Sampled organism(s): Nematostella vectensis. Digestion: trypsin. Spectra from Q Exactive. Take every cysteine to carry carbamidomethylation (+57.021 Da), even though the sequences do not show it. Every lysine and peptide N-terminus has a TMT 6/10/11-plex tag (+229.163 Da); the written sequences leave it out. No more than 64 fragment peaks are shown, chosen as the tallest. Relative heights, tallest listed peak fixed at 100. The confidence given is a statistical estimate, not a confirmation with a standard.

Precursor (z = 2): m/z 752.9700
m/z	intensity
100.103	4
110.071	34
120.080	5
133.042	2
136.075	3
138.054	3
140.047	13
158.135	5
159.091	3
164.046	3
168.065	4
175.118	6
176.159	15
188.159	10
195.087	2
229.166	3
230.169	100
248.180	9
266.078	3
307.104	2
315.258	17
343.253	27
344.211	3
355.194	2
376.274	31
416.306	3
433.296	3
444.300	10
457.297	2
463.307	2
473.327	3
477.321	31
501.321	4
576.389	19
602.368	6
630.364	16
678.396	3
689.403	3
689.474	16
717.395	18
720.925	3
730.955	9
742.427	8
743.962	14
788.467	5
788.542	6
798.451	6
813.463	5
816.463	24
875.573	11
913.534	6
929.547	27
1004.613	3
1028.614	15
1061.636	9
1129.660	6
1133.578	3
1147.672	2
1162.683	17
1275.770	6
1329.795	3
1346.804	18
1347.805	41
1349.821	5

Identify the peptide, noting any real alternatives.
LTGESVLVTK
Confidence: 99%
Alternatives: nothing close

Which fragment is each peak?
tag ion	230.169
a1+	315.258
b1+	343.253
y1+	376.274
a2+	416.306
b2+	444.300
a3+	473.327
y2+	477.321
b3+	501.321
y3+	576.389
a4+	602.368
b4+	630.364
a5+	689.403
y4+	689.474
b5+	717.395
parent-H2O++	743.962
a6+	788.467
y5+	788.542
b6-H2O+	798.451
b6+	816.463
y6+	875.573
b7+	929.547
y7+	1004.613
b8+	1028.614
y8+	1061.636
b9+	1129.660
y9+	1162.683

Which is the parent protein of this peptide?
Bromo domain-containing protein (NEMVEDRAFT_v1g135675, A7SWS2), residues 451 to 460.

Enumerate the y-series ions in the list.
y1, y2, y3, y4, y5, y6, y7, y8 and y9.

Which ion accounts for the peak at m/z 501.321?
Peak m/z 501.321 -> b3+: the first 3 residues (LTG), charge 1+.

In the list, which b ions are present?
b1, b2, b3, b4, b5, b6, b7, b8 and b9.